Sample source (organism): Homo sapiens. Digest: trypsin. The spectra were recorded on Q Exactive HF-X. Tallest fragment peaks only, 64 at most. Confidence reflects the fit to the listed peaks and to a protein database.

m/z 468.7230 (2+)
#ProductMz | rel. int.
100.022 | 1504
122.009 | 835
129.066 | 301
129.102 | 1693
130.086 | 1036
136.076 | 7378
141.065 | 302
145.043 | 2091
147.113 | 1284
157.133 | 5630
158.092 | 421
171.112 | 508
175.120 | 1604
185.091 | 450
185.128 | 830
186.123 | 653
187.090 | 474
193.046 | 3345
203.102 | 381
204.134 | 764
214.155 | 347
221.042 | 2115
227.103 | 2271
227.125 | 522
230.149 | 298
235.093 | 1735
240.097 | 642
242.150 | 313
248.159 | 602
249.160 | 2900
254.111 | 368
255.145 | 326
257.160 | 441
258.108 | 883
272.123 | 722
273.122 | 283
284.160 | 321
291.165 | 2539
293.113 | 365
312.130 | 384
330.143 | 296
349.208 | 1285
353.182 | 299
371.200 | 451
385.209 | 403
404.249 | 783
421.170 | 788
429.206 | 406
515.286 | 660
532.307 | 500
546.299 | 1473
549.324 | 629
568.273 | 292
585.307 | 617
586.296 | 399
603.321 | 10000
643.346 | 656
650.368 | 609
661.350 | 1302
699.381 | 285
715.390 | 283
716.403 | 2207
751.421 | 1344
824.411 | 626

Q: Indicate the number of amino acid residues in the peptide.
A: It contains 9 residues.

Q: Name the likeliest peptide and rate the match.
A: AC(+45.99)IGGTNVR
Probability: 99%

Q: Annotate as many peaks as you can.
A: 175.120 y1, 546.299 y5, 603.321 y6, 716.403 y7, 221.042 b2, 158.092 y1-NH3, 257.160 y2-NH3, 371.200 y3-NH3, 585.307 y6-H2O, 586.296 y6-NH3, 699.381 y7-NH3, 193.046 a2, 273.122 GTN internal, 330.143 GGTN internal

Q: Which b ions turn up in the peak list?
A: b2.

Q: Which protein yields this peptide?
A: Eukaryotic initiation factor 4A-I (EIF4A1, P60842), residues 133 to 141 (shared; other genes: 1).

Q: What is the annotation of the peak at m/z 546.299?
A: m/z 546.299 = y5; the last 5 residues (GTNVR), charge 1+.

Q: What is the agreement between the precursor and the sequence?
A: Computed m/z 468.7231, giving -0.3 ppm error.